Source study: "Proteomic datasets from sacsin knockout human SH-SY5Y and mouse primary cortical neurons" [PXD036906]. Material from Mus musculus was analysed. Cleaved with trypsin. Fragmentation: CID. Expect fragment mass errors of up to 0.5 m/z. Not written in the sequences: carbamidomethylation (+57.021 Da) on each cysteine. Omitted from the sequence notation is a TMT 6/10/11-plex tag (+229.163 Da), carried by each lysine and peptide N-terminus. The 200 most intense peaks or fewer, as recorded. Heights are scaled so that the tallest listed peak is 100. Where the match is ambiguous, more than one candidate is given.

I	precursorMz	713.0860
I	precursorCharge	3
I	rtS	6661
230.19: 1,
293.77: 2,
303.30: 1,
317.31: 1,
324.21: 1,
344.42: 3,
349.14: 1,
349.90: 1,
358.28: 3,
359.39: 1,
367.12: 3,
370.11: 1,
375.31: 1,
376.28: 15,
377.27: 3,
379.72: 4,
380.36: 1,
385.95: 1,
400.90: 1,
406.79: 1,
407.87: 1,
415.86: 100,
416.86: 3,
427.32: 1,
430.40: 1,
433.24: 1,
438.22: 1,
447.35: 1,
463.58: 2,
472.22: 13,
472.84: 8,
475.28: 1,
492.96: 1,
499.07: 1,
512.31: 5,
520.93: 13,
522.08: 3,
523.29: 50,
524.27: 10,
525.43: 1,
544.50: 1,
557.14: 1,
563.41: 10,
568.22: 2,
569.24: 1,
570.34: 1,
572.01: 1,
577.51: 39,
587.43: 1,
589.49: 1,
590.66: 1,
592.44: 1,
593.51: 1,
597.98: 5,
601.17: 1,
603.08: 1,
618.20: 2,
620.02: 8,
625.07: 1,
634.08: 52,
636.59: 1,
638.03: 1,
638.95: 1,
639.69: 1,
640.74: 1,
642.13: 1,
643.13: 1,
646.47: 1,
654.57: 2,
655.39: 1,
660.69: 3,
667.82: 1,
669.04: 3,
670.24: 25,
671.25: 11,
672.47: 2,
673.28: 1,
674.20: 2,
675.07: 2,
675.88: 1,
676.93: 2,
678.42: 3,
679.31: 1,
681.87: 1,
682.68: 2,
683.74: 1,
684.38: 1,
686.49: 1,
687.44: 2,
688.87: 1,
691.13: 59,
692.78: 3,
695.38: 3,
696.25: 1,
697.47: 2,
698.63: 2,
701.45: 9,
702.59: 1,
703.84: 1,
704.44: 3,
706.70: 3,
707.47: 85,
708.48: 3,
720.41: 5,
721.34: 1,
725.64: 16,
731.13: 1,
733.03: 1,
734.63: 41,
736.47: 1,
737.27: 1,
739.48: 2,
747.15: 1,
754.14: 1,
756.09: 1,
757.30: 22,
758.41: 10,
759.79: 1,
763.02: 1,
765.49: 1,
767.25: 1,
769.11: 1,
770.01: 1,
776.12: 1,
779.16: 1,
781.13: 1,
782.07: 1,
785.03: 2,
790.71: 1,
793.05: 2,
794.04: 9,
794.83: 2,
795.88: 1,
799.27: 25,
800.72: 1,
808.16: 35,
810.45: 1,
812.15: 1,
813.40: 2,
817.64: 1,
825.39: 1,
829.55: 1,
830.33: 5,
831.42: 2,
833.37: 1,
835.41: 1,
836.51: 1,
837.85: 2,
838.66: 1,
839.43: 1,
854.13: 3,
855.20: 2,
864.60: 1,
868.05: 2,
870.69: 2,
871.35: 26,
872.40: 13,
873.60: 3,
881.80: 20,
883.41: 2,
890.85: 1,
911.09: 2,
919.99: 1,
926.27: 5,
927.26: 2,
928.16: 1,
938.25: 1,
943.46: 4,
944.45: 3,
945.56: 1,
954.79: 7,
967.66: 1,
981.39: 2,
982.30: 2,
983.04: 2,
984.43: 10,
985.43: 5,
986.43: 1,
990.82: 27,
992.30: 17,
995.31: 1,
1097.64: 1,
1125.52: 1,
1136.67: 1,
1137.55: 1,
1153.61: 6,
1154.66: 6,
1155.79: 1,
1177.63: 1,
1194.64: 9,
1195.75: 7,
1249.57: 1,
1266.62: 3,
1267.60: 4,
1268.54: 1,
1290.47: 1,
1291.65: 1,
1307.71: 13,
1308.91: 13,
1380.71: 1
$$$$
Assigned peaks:
376.28 y1
377.27 y1 isotope
415.86 b5^2
472.22 b6^2
520.93 b7^2
523.29 y2
524.27 y2 isotope
577.51 b8^2
597.98 y8^2
634.08 b9^2
670.24 y3
671.25 y3 isotope
691.13 b10^2
725.64 b11-H2O^2 or b11-NH3^2
734.63 b11^2
757.30 y4
758.41 y4 isotope
799.27 b12-H2O^2 or b12-NH3^2
808.16 b12^2
813.40 b5-NH3
830.33 b5
831.42 b5 isotope
871.35 y5
872.40 y5 isotope
881.80 b13^2
943.46 b6
944.45 b6 isotope
984.43 y6
985.43 y6 isotope
1153.61 b8
1154.66 b8 isotope
1194.64 y8
1195.75 y8 isotope
1266.62 b9
1307.71 y9
1308.91 y9 isotope
Peptide: SIREDLPIINSFFK
Certainty: 0.99
Next best: n/a
Backbone bonds with an ion: 9 of 13
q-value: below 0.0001
Protein: Transport and Golgi organization protein 1 homolog (Mia3, Q8BI84)
Position in protein: 898-911
Measured neutral mass: 2136.236 Da
Order not shown by the fragments: S1-D5